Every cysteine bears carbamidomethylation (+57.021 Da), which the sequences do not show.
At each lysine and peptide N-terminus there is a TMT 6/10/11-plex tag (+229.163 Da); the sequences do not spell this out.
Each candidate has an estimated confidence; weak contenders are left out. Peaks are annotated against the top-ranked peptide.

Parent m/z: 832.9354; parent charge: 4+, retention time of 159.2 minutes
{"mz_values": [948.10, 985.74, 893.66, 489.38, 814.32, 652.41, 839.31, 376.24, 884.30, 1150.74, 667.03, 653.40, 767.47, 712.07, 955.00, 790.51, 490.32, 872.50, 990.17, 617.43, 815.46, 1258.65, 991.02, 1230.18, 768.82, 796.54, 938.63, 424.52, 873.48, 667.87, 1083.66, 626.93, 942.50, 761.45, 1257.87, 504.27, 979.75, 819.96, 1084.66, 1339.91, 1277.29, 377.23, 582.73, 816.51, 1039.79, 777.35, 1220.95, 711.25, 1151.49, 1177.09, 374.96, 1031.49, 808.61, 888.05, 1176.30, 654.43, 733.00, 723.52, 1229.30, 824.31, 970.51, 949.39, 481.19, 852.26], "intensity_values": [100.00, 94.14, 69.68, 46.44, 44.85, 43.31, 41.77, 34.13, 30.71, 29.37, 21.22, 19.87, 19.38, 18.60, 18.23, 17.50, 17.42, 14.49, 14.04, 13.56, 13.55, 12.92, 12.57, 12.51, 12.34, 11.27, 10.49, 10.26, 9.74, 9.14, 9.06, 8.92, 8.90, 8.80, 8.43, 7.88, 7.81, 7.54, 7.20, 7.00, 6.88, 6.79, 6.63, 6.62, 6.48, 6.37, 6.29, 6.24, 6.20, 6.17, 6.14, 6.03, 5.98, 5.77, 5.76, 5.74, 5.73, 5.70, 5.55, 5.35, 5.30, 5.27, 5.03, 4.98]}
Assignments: 376.24 y1 | 489.38 y2 | 652.41 y3 | 815.46 y4 | 872.50 y5 | 990.17 y16^2 | 1039.79 y17^2 | 1176.30 y19^2 | 481.19 b2 | 424.52 b6^2 | 582.73 b8^2 | 1229.30 b21^2 | 1257.87 b22^2 | 377.23 y1+i | 490.32 y2+i | 653.40 y3+i | 816.51 y4+i | 873.48 y5+i
First choice: NHPAVVMWSVANEPASHLESAGYYLK
Chance of being right: 0.99
Alternatives: n/a
Calculated mass: 3327.7116 Da | Precursor error: +0.3 ppm | Matched intensity: 26% | Source protein: Beta-glucuronidase (GUSB, P08236) | Residues: 439-464 | Taxon: Homo sapiens | Precursor neutral mass: 3327.712 Da | Residues the ladder does not order: N1-H2, P3-V6, A11-A21

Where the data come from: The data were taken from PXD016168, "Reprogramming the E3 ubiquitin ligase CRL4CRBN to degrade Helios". The sample derives from Homo sapiens. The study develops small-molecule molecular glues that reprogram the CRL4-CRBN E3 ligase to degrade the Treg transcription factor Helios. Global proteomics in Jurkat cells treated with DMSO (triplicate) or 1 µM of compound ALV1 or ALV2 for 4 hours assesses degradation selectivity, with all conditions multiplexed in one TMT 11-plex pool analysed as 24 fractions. Sample details: run type: fraction series; strain: Jurkat; material: cells; health: T-cell acute lymphoblastic leukemia cell line; time: 4 hours; tmt channels: vehicle (DMSO) x3, ALV1 1 µM, ALV2 1 µM; fraction: 6. Protease for the digest: trypsin. The instrument in this experiment was Orbitrap Fusion Lumos; ions were fragmented by CID. Fragment masses are of low resolution, good to about 0.5 m/z.